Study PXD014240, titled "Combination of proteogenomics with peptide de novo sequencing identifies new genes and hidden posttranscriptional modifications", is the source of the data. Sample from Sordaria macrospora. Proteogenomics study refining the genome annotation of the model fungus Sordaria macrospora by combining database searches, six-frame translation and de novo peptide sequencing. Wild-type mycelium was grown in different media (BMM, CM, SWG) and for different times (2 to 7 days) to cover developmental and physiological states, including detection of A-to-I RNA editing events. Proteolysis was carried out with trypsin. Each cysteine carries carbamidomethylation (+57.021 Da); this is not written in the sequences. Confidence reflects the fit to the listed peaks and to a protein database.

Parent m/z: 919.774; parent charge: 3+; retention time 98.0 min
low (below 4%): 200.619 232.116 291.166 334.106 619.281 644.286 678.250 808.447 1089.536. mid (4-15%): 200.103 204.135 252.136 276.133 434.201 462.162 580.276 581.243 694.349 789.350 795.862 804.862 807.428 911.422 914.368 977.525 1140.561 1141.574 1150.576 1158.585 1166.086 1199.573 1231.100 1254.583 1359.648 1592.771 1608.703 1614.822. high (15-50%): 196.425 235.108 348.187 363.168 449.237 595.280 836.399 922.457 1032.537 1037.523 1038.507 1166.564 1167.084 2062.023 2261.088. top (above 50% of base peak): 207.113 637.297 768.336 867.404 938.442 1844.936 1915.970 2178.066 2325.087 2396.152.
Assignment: SFQAM[Oxidation]DFAPRPEDVIVAVMGMTGSGK (firm)
PTMs: oxidation on M5
Calculated mass: 2756.2972 Da
From protein: G domain-containing protein (SMACR_06945, A0A8S8ZGE2)
Residues: 7-32
Organism: Sordaria macrospora
Peak labels:
y2: 204.14
y3: 291.17
y4: 348.19
y5: 449.24
y6: 580.28
y7: 637.30
y8: 768.34
y9: 867.40
y10: 938.44
y11: 1037.52
y12: 1150.58
y18++: 922.46
y20: 2062.02
b2: 235.11
b3: 363.17
b4: 434.20
b5: 581.24
b8: 914.37
b20: 2178.07
b20++: 1089.54
y7-H2O: 619.28
b6-H2O: 678.25
b14-NH3++: 795.86
a2: 207.11
QA internal: 200.10
FQ internal: 276.13
AM[Oxidation]D internal: 334.11
QAM[Oxidation]D internal: 462.16
PRPED internal: 595.28
PRPEDV internal: 694.35